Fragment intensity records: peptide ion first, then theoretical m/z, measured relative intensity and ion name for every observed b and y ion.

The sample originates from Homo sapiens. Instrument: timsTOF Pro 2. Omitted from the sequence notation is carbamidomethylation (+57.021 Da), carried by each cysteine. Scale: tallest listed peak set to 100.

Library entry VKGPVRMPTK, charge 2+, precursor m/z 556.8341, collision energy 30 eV
228.1707 [26] (b2+),
248.1605 [50] (y2+),
345.2133 [40] (y3+),
476.2537 [43] (y4+),
481.3133 [31] (b5+),
632.3549 [50] (y5+),
768.4549 [29] (b7+),
828.4760 [9] (y7+),
865.5076 [12] (b8+),
885.4975 [100] (y8+),
966.5554 [28] (b9+),
1013.5925 [31] (y9+)

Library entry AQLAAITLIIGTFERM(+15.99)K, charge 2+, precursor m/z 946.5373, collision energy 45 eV
455.2613 [86] (b5+),
568.3453 [75] (b6+),
669.3930 [57] (b7+),
726.3604 [45] (y5+),
782.4771 [44] (b8+),
884.4294 [30] (y7+),
895.5612 [25] (b9+),
997.5135 [30] (y8+),
1008.6452 [36] (b10+),
1110.5975 [100] (y9+),
1324.7294 [28] (y11+)

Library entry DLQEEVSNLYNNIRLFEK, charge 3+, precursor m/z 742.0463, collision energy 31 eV
357.1768 [46] (b3+),
486.2195 [66] (b4+),
598.8248 [49] (y9++),
615.2620 [81] (b5+),
692.4090 [23] (y5+),
712.3882 [56] (y11++),
714.3304 [32] (b6+),
755.9042 [100] (y12++),
805.4385 [33] (y13++),
869.9598 [54] (y14++),
934.4811 [81] (y15++),
998.5104 [49] (y16++),
1028.4895 [32] (b9+),
1305.5957 [5] (b11+)

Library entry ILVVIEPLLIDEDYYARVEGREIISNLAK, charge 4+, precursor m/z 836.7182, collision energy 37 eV
227.1754 [44] (b2+),
326.2438 [100] (b3+),
331.2340 [22] (y3+),
425.3122 [50] (b4+),
532.3090 [11] (y5+),
538.3963 [18] (b5+),
550.8248 [17] (y10++),
664.8802 [17] (y12++),
667.4389 [14] (b6+),
758.4771 [14] (y7+),
764.4916 [5] (b7+),
778.4493 [16] (y14++),
859.9810 [17] (y15++),
877.5757 [11] (b8+),
887.5197 [16] (y8+),
941.5127 [11] (y16++),
990.6598 [14] (b9+),
999.0262 [30] (y17++),
1008.5562 [19] (b17++),
1063.5475 [10] (y18++),
1100.6422 [12] (y10+),
1121.0609 [19] (y19++),
1177.6030 [31] (y20++),
1234.1450 [16] (y21++),
1290.6870 [15] (y22++),
1339.2134 [12] (y23++),
1403.7347 [20] (y24++),
1460.2767 [11] (y25++),
1509.8109 [10] (y26++)

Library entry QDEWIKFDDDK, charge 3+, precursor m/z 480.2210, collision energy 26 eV
262.1397 [67] (y2+),
373.1354 [37] (b3+),
377.1667 [43] (y3+),
384.1821 [59] (y6++),
492.1936 [42] (y4+),
533.7639 [44] (y8++),
589.2617 [77] (b9++),
639.2620 [100] (y5+),
655.7986 [63] (y10++),
767.3570 [51] (y6+),
880.4411 [20] (y7+)

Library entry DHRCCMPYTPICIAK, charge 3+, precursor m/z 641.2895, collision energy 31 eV
253.0931 [22] (b2+),
331.2340 [14] (y3+),
351.2044 [25] (y6++),
365.1314 [63] (b5++),
401.7282 [26] (y7++),
430.6516 [82] (b6++),
479.1780 [53] (b7++),
491.2646 [27] (y4+),
531.7863 [59] (y9++),
560.7097 [62] (b8++),
569.2249 [22] (b4+),
604.3487 [17] (y5+),
611.2335 [43] (b9++),
659.7599 [18] (b10++),
701.4015 [100] (y6+),
716.3019 [23] (b11++),
729.2556 [31] (b5+),
796.3173 [25] (b12++),
802.4492 [66] (y7+),
835.3877 [23] (y13++),
852.8593 [19] (b13++),
860.2960 [15] (b6+),
888.3779 [23] (b14++),
903.9172 [32] (y14++),
965.5125 [24] (y8+),
1062.5652 [49] (y9+),
1120.4121 [10] (b8+),
1193.6057 [11] (y10+),
1221.4598 [14] (b9+)

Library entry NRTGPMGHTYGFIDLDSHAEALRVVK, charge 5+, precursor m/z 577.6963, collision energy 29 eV
443.2794 [40] (y8++),
476.7245 [93] (b9++),
555.3250 [79] (y10++),
558.2562 [59] (b10++),
586.7669 [94] (b11++),
612.8384 [29] (y11++),
614.4348 [38] (y5+),
660.3011 [53] (b12++),
669.3804 [67] (y12++),
714.3351 [39] (b7+),
716.8431 [28] (b13++),
726.8939 [100] (y13++),
774.3566 [33] (b14++),
851.3941 [44] (b8+),
885.4809 [78] (y16++),
885.5516 [25] (y8+),
888.4121 [64] (b16++),
931.9282 [52] (b17++),
1224.6696 [56] (y11+)

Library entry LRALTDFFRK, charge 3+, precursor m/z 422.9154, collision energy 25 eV
270.1924 [64] (b2+),
299.1790 [83] (y4++),
303.2139 [44] (y2+),
335.6978 [76] (b6++),
341.2296 [52] (b3+),
356.6925 [59] (y5++),
450.2823 [86] (y3+),
454.3136 [100] (b4+),
555.3613 [34] (b5+),
597.3508 [54] (y4+),
670.3882 [59] (b6+),
712.3777 [58] (y5+),
813.4254 [22] (y6+),
817.4567 [56] (b7+)

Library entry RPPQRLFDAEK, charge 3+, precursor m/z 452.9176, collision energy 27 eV
276.1554 [26] (y2+),
318.1904 [32] (b5++),
347.1925 [21] (y3+),
448.2667 [42] (b7++),
479.2725 [12] (b4+),
505.7802 [95] (b8++),
541.2987 [32] (b9++),
600.8222 [35] (y10++),
605.8200 [100] (b10++),
609.2878 [26] (y5+),
722.3719 [30] (y6+),
1006.5316 [22] (y8+),
1200.6372 [18] (y10+)

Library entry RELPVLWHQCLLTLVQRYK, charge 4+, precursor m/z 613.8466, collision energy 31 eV
297.6715 [38] (y4++),
347.2057 [52] (y5++),
399.2350 [15] (b3+),
403.7478 [30] (y6++),
454.2716 [29] (y7++),
466.2773 [13] (y3+),
496.2878 [36] (b4+),
516.2929 [28] (b8++),
567.3557 [22] (y9++),
580.3222 [42] (b9++),
594.3358 [100] (y4+),
595.3562 [29] (b5+),
647.3710 [45] (y10++),
660.3375 [85] (b10++),
693.4042 [85] (y5+),
708.4403 [67] (b6+),
711.4003 [27] (y11++),
716.8795 [42] (b11++),
773.4216 [56] (b12++),
779.9297 [63] (y12++),
806.4883 [28] (y6+),
823.9454 [25] (b13++),
872.9694 [17] (y13++),
880.4874 [23] (b14++),
894.5196 [24] (b7+),
907.5359 [48] (y7+),
1020.6201 [15] (y8+),
1031.5785 [30] (b8+),
1084.1140 [21] (y17++),
1133.7041 [13] (y9+),
1148.6354 [14] (y18++),
1159.6371 [12] (b9+)

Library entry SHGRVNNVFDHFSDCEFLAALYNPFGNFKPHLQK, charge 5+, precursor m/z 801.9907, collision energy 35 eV
375.7347 [42] (y6++),
388.2554 [24] (y3+),
506.2596 [35] (b9++),
525.3143 [19] (y4+),
534.8011 [26] (y9++),
537.2892 [47] (b5+),
608.3353 [38] (y10++),
622.3671 [25] (y5+),
632.3025 [32] (b11++),
656.8617 [22] (y11++),
713.8831 [59] (y12++),
750.4621 [31] (y6+),
765.3751 [15] (b7+),
795.4148 [67] (y13++),
806.8662 [46] (b14++),
851.9568 [24] (y14++),
864.4435 [12] (b8+),
886.8815 [33] (b15++),
887.4754 [51] (y15++),
922.9940 [100] (y16++),
951.4028 [49] (b16++),
979.5359 [15] (y17++),
1011.5119 [20] (b9+),
1011.5734 [12] (y8+),
1024.9370 [44] (b17++),
1053.0702 [15] (y18++),
1068.5948 [7] (y9+),
1081.4790 [15] (b18++),
1116.9976 [28] (b19++),
1117.5914 [12] (y19++),
1126.5388 [11] (b10+),
1152.5162 [20] (b20++),
1197.6068 [10] (y20++),
1209.0582 [27] (b21++),
1215.6633 [9] (y10+),
1312.7161 [20] (y11+)

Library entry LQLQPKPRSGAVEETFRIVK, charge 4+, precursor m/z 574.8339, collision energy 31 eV
242.1499 [24] (b2+),
382.2449 [6] (y6++),
446.7662 [5] (y7++),
483.2926 [30] (b4+),
515.3664 [22] (y4+),
553.3275 [31] (b10++),
588.8460 [32] (b11++),
662.4348 [25] (y5+),
668.3670 [27] (y12++),
702.9016 [25] (b13++),
746.4175 [25] (y13++),
763.4825 [26] (y6+),
794.9439 [28] (y14++),
858.9914 [19] (y15++),
892.5251 [12] (y7+),
907.5178 [100] (y16++),
969.5314 [31] (b17++),
971.5471 [17] (y17++),
1021.5677 [20] (y8+),
1120.6361 [5] (y9+),
1248.6947 [16] (y11+)